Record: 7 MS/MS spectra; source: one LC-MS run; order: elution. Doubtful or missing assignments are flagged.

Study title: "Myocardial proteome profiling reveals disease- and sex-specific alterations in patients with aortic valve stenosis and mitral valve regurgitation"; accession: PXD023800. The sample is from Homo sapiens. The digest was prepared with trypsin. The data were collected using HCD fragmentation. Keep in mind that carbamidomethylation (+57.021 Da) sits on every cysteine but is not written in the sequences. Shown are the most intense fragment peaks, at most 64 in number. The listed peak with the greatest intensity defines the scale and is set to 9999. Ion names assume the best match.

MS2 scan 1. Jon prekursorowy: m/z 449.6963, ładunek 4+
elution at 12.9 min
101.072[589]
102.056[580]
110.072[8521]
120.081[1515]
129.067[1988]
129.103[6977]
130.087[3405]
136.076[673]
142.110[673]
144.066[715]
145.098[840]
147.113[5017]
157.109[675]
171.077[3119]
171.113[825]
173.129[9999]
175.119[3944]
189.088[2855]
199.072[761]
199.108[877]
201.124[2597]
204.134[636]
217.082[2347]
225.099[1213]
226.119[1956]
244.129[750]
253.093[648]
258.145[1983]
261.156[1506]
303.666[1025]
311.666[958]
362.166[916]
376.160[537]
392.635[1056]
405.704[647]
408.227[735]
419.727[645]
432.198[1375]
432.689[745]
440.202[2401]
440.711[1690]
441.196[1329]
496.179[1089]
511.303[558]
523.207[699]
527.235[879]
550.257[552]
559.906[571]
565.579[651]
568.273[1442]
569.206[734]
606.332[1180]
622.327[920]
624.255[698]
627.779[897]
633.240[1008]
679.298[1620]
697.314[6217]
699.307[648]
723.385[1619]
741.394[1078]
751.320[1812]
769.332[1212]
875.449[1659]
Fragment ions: y1 = 147.113 | y2 = 261.156 | y3 = 408.227 | y5 = 622.327 | y5 2+ = 311.666 | y10 2+ = 627.779 | y13 3+ = 527.235 | y14 3+ = 565.579 | b2 = 217.082 | y1-H2O = 129.103 | y1-NH3 = 130.087 | y2-NH3 = 244.129 | b2-H2O = 199.072 | a2 = 189.088 | int(HDQD) = 496.179 | immonium Q = 101.072 | immonium H = 110.072 | immonium F = 120.081
Assignment: TDTSHHDQDHP(+15.99)TFNK
Confidence: uncertain, 45%
Lower-ranked matches: TDTSHHDQDH(+15.99)PTFNK (outside chance, 15%); TDTSHH(+15.99)DQDHPTFNK (outside chance, 15%)

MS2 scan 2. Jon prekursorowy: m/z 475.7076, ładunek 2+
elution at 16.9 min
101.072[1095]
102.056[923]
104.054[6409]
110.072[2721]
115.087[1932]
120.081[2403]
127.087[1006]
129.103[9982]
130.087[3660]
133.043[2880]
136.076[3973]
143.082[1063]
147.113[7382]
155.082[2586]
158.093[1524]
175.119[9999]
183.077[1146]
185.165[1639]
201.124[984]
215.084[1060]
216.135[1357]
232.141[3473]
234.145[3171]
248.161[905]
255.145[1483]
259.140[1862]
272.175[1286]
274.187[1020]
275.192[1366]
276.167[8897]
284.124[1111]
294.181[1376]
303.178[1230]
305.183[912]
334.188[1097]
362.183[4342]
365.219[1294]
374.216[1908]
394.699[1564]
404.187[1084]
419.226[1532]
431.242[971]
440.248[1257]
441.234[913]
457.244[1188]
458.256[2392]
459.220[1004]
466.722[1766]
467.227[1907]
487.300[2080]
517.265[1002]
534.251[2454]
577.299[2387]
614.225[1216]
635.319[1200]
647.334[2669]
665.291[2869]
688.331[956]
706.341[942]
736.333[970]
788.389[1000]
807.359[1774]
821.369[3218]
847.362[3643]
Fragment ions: y1 = 147.113 | y2 = 234.145 | y3 = 305.183 | y4 = 419.226 | y5 = 534.251 | y6 = 665.291 | y7 = 736.333 | b2 = 215.084 | y1-H2O = 129.103 | y1-NH3 = 130.087 | y2-H2O = 216.135 | immonium M = 104.054
Assignment: MT(-18.01)AMDNASK
Confidence: probable, 90%
Lower-ranked matches: n/a

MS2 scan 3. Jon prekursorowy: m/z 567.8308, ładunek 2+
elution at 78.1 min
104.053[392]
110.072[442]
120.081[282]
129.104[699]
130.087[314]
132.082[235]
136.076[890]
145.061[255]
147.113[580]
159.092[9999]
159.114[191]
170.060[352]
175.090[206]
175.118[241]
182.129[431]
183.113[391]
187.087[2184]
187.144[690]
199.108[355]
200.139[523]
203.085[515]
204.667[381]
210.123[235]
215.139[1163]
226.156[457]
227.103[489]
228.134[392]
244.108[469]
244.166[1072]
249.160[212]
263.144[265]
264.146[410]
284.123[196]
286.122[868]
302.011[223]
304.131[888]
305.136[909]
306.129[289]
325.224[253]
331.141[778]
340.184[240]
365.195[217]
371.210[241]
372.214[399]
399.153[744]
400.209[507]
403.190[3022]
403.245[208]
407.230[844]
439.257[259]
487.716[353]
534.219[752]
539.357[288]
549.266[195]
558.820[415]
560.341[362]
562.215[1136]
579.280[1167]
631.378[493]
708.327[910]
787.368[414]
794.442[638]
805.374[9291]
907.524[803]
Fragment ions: y1 = 147.113 | y6 = 560.341 | y7 = 631.378 | y8 = 794.442 | y9 = 907.524 | b2 = 228.134 | y1-H2O = 129.104 | y1-NH3 = 130.087 | b2-H2O = 210.123 | a2 = 200.139 | precursor-H2O 2+ = 558.820 | immonium Y = 136.076
Assignment: QVIYATGALAK
Confidence: probable, 85%
Lower-ranked matches: n/a

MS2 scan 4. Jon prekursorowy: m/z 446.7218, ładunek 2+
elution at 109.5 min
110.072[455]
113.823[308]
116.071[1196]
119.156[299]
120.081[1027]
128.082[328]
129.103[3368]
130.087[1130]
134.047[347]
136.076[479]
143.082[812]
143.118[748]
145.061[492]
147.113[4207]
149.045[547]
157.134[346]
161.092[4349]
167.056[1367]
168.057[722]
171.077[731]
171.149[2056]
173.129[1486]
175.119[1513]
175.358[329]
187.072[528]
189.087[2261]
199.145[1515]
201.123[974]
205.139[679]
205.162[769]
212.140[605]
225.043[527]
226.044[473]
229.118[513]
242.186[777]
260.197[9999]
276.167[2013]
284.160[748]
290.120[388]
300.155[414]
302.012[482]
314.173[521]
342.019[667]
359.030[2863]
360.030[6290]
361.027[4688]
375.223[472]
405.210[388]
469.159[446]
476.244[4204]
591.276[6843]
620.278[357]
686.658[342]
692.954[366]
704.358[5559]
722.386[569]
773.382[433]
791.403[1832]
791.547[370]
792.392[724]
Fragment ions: y1 = 175.119 | y2 = 276.167 | y3 = 405.210 | y4 = 476.244 | y5 = 591.276 | y6 = 704.358 | b2 = 189.087 | y7-H2O = 773.382 | b2-H2O = 171.077 | b3-H2O = 284.160 | a2 = 161.092 | int(LDA) = 300.155
Assignment: TSLDAETR
Confidence: secure, 99%
Lower-ranked matches: n/a

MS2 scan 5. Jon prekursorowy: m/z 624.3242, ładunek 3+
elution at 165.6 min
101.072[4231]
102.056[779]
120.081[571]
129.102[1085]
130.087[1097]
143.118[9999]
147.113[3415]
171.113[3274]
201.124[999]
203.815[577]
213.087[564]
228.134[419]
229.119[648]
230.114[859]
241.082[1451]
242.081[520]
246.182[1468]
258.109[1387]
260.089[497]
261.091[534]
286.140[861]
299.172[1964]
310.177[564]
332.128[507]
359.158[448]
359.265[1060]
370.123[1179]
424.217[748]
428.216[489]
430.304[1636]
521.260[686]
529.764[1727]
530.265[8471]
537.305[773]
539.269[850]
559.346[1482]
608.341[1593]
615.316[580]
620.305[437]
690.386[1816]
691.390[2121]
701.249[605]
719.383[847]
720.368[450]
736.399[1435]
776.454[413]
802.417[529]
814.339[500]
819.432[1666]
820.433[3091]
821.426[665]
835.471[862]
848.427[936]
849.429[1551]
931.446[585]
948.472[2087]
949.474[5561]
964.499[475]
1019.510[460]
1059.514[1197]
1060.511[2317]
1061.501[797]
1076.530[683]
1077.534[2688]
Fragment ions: y1 = 147.113 | y2 = 310.177 | y3 = 424.217 | y4 = 537.305 | y5 = 608.341 | y6 = 736.399 | y7 = 835.471 | b2 = 201.124 | b5 = 620.305 | y1-H2O = 129.102 | y1-NH3 = 130.087 | immonium Q = 101.072 | immonium E = 102.056
Assignment: LSW(+3.99)TQVSTEVQALNYK
Confidence: outside chance, 35%
Lower-ranked matches: n/a

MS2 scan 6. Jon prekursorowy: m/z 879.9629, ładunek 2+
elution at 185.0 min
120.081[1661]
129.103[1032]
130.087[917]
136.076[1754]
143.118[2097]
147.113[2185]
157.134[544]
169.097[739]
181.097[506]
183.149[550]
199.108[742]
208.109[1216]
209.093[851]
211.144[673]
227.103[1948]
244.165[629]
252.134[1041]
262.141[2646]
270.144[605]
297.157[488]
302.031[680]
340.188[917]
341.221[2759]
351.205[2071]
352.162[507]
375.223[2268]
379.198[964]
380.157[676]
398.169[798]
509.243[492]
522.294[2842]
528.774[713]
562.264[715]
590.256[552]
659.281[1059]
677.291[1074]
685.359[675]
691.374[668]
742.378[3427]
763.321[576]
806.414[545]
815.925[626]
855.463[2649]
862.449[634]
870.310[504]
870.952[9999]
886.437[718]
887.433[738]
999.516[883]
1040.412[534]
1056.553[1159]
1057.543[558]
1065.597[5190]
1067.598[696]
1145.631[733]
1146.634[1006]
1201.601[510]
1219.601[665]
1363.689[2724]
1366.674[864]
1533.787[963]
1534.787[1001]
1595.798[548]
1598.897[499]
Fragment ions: y1 = 147.113 | y2 = 262.141 | y3 = 375.223 | y4 = 522.294 | y5 = 685.359 | y6 = 742.378 | y7 = 855.463 | y9 = 1065.597 | y13 = 1363.689 | y15 = 1533.787 | y16 2+ = 815.925 | b3 = 297.157 | y1-H2O = 129.103 | y1-NH3 = 130.087 | b2-H2O = 208.109 | b2-NH3 = 209.093 | b4-NH3 = 379.198 | b7-NH3 = 590.256 | b8-NH3 = 677.291 | b10-H2O = 886.437 | b10-NH3 = 887.433 | b12-H2O = 1056.553 | b12-NH3 = 1057.543 | b13-H2O = 1219.601 | b14-H2O = 1366.674 | precursor-H2O 2+ = 870.952 | int(PA) = 169.097 | int(PI-CO) = 183.149 | int(PI) = 211.144 | immonium F = 120.081 | immonium Y = 136.076 | y15 M+1 = 1534.787
Assignment: QPAVD(-18.01)GGSPILGYFIDK
Confidence: probable, 85%
Lower-ranked matches: n/a

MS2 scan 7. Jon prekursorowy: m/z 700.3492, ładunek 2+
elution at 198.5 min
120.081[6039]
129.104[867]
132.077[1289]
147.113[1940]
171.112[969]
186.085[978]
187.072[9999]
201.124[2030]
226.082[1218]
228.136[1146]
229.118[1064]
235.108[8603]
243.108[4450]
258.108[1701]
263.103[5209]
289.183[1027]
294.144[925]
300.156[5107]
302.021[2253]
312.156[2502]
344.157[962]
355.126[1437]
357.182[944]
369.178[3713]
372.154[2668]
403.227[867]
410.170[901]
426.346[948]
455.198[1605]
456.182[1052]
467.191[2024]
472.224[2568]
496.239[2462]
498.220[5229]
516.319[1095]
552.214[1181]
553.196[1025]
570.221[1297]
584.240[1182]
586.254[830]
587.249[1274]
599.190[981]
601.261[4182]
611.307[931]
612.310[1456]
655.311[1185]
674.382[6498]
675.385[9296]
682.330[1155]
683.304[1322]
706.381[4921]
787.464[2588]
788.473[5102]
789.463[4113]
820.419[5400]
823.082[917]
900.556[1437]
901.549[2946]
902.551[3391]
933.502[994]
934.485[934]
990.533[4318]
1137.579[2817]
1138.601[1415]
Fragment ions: y1 = 147.113 | y4 = 496.239 | y6 = 706.381 | y7 = 820.419 | y8 = 933.502 | y9 = 990.533 | y10 = 1137.579 | b2 = 263.103 | b3 = 410.170 | b4 = 467.191 | y1-H2O = 129.104 | a2 = 235.108 | immonium F = 120.081
Assignment: DFFGINPIS(+27.99)SFK
Confidence: uncertain, 45%
Lower-ranked matches: DFFGINPISS(+27.99)FK (uncertain, 45%)